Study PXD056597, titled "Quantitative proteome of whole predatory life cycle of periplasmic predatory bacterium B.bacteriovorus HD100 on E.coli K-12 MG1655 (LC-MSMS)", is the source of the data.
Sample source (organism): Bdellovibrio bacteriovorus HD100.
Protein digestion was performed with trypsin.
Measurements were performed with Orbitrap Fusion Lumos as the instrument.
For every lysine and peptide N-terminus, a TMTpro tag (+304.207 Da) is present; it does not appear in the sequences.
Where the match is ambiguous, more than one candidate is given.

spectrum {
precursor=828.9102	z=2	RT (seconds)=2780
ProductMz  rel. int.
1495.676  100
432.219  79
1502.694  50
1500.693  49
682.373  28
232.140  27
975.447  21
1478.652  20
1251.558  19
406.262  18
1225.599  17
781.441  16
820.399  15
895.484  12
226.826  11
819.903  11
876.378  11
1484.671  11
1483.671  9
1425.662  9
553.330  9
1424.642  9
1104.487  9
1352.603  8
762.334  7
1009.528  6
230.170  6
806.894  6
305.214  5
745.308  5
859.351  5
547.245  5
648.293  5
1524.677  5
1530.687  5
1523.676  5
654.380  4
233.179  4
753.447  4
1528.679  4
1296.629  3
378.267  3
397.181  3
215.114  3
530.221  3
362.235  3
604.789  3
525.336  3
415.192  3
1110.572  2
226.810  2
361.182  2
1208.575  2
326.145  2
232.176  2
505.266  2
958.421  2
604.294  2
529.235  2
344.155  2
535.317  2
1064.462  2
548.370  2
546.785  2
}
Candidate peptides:
  TFEVNNTDAEGR: 0.99
Chemical formula: C63[13C]7H110N18[15N]2O26; Calculated mass: 1655.8076 Da; Intensity explained: 52%; Bonds covered: 10 of 11; Source protein: Probable cytosol aminopeptidase (pepA, Q6MH10); Protein positions: 340-351; Order not shown by the fragments: G11-R12
What each peak is: y2-17 215.114; y2 232.140; tag ion 305.214; y3-17 344.155; y3 361.182; a1 378.267; b1 406.262; y4-17 415.192; y4 432.219; a2 525.336; y5-18 529.235; y5-17 530.221; b2-18 535.317; y5 547.245; b2 553.330; y6 648.293; a3 654.380; b3 682.373; y7-17 745.308; a4 753.447; y7 762.334; b4 781.441; prec-18(2+) 819.903; prec-17(2+) 820.399; y8-17 859.351; y8 876.378; b5 895.484; y9-17 958.421; y9 975.447; b6 1009.528; y10 1104.487; b7 1110.572; b8-17 1208.575; b8 1225.599; y11 1251.558; b9 1296.629